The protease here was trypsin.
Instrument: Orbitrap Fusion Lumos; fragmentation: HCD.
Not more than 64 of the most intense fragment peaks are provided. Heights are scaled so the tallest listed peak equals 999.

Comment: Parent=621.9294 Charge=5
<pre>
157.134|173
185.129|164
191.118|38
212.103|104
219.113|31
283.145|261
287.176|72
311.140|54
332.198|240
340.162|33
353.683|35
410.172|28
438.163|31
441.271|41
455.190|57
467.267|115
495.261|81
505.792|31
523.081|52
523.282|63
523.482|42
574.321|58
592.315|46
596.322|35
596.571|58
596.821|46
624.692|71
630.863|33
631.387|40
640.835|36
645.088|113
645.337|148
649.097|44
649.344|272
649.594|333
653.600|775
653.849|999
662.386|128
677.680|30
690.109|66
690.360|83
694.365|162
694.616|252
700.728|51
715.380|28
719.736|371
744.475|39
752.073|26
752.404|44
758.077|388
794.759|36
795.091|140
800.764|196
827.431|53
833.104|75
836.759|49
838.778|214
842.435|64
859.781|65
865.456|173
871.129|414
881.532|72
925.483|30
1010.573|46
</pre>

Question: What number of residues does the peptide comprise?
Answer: It has 26 residues.

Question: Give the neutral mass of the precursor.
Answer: With 1.00728 as the proton mass, (m/z − 1.00728) × 5 = 3104.611 Da.

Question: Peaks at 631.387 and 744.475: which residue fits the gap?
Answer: The spacing of 113.088 matches leucine or isoleucine (L/I), whose residue mass is 113.084.

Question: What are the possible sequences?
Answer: LAFYPNQDGDILRDQVLHEHIQRLSK
Probability: 99%

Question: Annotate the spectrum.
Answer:
157.134	a2
185.129	b2
332.198	b3
340.162	int. PNQ
441.271	y7 2+
455.190	int. PNQD
467.267	a4
495.261	b4
505.792	y8 2+
574.321	y9 2+
592.315	b5
624.692	y15 3+
630.863	y10 2+
631.387	y5
662.386	y16 3+
700.728	y17 3+
719.736	y18 3+
744.475	y6
758.077	y19 3+
800.764	y20 3+
838.778	y21 3+
871.129	y22 3+
881.532	y7
925.483	y23 3+
1010.573	y8

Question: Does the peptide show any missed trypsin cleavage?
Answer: 2, on the C-terminal side of R13 and R23.

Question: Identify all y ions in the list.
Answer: y5, y6, y7, y8, y9, y10, y15, y16, y17, y18, y19, y20, y21, y22 and y23.

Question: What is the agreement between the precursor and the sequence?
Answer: Calc. m/z 621.9304, error -1.6 ppm.